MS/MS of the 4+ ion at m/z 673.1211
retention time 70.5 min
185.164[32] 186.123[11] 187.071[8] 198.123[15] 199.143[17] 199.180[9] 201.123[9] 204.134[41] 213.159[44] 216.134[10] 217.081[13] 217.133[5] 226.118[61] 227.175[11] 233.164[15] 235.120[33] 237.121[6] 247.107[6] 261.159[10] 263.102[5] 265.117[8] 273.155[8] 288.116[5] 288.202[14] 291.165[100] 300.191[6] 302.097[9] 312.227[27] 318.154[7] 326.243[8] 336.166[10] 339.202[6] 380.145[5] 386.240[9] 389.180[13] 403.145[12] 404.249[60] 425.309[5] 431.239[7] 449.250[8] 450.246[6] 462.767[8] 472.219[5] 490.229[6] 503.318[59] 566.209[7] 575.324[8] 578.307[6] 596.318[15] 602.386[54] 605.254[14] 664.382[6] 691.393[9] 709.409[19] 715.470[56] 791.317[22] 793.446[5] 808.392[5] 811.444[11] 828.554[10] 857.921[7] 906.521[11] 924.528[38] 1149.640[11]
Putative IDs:
#1 SKPHTLFLPQYTDADFILVVLSGK [50%]
#2 SKPHTIFLPQYTDADFILVVLSGK [50%]
Assigned peaks, assuming the first:
204.134 y2
291.165 y3
404.249 y4
503.318 y5
602.386 y6
715.470 y7
828.554 y8
216.134 b2
450.246 b4
664.382 b6
811.444 b7
924.528 b8
462.767 b8++
1149.640 b10
575.324 b10++
857.921 b15++
186.123 y2-H2O
273.155 y3-H2O
386.240 y4-H2O
198.123 b2-H2O
906.521 b8-H2O
185.164 int. LV-CO
187.071 int. DA
199.143 int. VV
199.180 int. IL-CO
201.123 int. LS
213.159 int. LV
217.081 int. TD
226.118 int. PQ
227.175 int. IL
233.164 int. LF-CO
235.120 int. PH
237.121 int. YT-CO
247.107 int. YT-H2O
261.159 int. LF
263.102 int. DF
265.117 int. YT
288.116 int. TDA
300.191 int. VLS
302.097 int. DAD
312.227 int. LVV
318.154 int. PHT-H2O
326.243 int. ILV
336.166 int. PHT
339.202 int. LPQ
380.145 int. YTD
389.180 int. PQY
403.145 int. TDAD
425.309 int. ILVV
449.250 int. PHTL
490.229 int. PQYT
596.318 int. PHTLF
605.254 int. PQYTD

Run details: The digesting enzyme was trypsin. Fragmentation mode: HCD.